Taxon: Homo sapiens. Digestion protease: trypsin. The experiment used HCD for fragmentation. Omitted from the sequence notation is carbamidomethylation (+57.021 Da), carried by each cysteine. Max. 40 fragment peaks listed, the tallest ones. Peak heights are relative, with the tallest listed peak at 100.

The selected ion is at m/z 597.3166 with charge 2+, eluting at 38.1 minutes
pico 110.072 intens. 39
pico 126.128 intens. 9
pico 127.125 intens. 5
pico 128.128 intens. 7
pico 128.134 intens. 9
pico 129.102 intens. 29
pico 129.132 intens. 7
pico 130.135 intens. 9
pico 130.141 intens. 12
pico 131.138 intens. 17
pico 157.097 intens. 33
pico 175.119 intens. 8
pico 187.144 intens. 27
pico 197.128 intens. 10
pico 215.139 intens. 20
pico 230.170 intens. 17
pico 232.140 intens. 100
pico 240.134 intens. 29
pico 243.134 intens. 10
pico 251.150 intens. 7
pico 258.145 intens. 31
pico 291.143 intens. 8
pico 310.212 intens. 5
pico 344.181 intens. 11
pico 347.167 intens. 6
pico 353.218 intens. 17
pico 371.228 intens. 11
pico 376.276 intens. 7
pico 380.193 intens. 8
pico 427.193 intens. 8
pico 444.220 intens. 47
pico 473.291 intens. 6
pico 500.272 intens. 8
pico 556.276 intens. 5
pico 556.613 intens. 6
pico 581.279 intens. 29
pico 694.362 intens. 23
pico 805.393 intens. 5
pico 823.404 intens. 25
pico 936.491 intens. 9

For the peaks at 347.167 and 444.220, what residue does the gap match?
A difference of 97.053 is observed; it matches proline (P), residue mass 97.053.

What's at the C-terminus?
Arginine, R.

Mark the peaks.
m/z 175.119: y1 +R
m/z 232.140: y2 +G
m/z 347.167: y3 +D
m/z 444.220: y4 +P
m/z 581.279: y5 +H
m/z 291.143: y5^2
m/z 694.362: y6 +L
m/z 823.404: y7 +E
m/z 936.491: y8 +I
m/z 157.097: b1 +(carb)-L
m/z 258.145: b2 +T
m/z 371.228: b3 +I
m/z 500.272: b4 +E
m/z 427.193: y4-NH3
m/z 805.393: y7-H2O
m/z 240.134: b2-H2O
m/z 353.218: b3-H2O
m/z 129.102: a1
m/z 187.144: internal TI-CO
m/z 197.128: internal TI-H2O
m/z 215.139: internal TI
m/z 243.134: internal IE
m/z 251.150: internal LH
m/z 344.181: internal TIE
m/z 380.193: internal ELH
m/z 110.072: H immonium

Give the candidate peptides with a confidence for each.
(carb)-LTIELHPDGR, probability 99%

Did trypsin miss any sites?
Missed sites: 0.

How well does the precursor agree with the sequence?
Error in ppm: -1.2 (calculated m/z 597.3173).

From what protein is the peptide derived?
Transcription initiation factor TFIID subunit 7 (TAF7, Q15545), residues 43 to 52.

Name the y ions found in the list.
y1, y2, y3, y4, y5, y6, y7 and y8.